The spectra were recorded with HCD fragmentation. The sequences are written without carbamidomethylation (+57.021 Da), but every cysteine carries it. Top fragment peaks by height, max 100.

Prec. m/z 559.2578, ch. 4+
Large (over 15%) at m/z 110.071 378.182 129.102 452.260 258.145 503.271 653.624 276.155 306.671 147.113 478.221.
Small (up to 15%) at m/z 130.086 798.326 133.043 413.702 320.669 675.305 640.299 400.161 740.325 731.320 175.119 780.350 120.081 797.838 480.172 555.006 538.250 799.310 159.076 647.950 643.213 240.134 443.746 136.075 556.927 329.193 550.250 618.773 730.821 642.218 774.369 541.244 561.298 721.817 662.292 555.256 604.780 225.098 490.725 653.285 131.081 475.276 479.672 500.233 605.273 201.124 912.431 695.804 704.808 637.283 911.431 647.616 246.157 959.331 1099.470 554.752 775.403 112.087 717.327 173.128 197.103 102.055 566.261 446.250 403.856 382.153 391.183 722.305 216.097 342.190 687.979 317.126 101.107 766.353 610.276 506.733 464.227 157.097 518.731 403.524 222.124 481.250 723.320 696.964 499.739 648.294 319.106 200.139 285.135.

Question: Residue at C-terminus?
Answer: Lysine [K].

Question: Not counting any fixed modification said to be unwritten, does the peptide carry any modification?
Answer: No, there is none to report.

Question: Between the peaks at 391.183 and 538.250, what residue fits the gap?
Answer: Observed difference: 147.067. Matching residue: phenylalanine (F). Residue mass: 147.068.

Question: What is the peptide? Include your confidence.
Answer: RFAAGHDAEGSHSHVHFDEK
Confidence: almost certain, 99%

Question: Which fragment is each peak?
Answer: imm. K = 101.107, imm. E = 102.055, imm. H = 110.071, imm. R-NH3 = 112.087, imm. F = 120.081, y1-H2O = 129.102, y1-NH3 = 130.086, y1 = 147.113, internal SH-CO = 197.103, internal SH = 225.098, y2-H2O = 258.145, y2 = 276.155, internal HF = 285.135, b6(2+) = 320.669, b7(2+) = 378.182, y3 = 391.183, internal HFD = 400.161, b8(2+) = 413.702, b4 = 446.250, a5 = 475.276, b9(2+) = 478.221, y8-H2O(2+) = 490.725, y8(2+) = 499.739, b5 = 503.271, b10(2+) = 506.733, y4 = 538.250, b11-H2O(2+) = 541.244, b11(2+) = 550.250, precursor-H2O(4+) = 554.752, precursor-NH3(4+) = 555.006, precursor-NH3(4+) 13C = 555.256, b16(3+) = 566.261, b12-NH3(2+) = 610.276, b12(2+) = 618.773, y11(2+) = 640.299, b13-H2O(2+) = 653.285, b18(3+) = 653.624, b13(2+) = 662.292, y5 = 675.305, y12-H2O(2+) = 695.804, y12(2+) = 704.808, b14-H2O(2+) = 721.817, b14-NH3(2+) = 722.305, b14(2+) = 730.821, y13-H2O(2+) = 731.320, y13(2+) = 740.325, y6 = 774.369, b15(2+) = 780.350, y14(2+) = 797.838, y7 = 911.431, y7 13C = 912.431, b11 = 1099.470